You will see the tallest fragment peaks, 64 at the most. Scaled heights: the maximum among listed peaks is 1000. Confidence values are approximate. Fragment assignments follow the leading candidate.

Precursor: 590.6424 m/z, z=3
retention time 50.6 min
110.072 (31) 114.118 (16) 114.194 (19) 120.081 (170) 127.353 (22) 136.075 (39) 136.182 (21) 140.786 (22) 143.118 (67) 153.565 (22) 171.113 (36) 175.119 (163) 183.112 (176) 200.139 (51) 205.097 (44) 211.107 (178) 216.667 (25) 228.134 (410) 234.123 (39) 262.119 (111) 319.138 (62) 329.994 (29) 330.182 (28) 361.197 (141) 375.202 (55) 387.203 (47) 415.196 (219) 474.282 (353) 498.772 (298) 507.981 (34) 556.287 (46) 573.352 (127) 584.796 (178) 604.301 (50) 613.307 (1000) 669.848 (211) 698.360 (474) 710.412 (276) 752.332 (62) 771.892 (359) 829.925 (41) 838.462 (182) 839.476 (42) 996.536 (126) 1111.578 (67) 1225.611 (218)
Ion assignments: y(1)+ 175.12, y(2)+ 361.20, y(3)+ 474.28, y(4)+ 573.35, y(5)+ 710.41, y(6)+ 838.46, y(8)+ 996.54, y(8)++ 498.77, y(9)++ 556.29, y(10)++ 584.80, y(11)+ 1225.61, y(11)++ 613.31, y(12)++ 669.85, y(13)++ 698.36, y(14)++ 771.89, b(2)+ 228.13, b(3)+ 375.20, y(11)-H2O++ 604.30, b(2)-NH3+ 211.11, b(4)-NH3+ 415.20, a(2)+ 200.14, internal GI-CO 143.12, internal GI 171.11, internal FG 205.10, internal NF-CO 234.12, internal NF 262.12, internal NFG 319.14, imm(H) 110.07, imm(F) 120.08
Putative peptide: LNFGIGGDGTQHVLWR
Confidence: firm
Runners-up: none
Modified residues: none
Elemental formula: C80H120N24O22
Mass error: +2.5 ppm
Explained intensity: 89%
Bond coverage: 13 of 15
Protein's organism: Homo sapiens
Precursor neutral mass: 1768.905 Da

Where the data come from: Biological source: Homo sapiens. Fragmentation was carried out by HCD.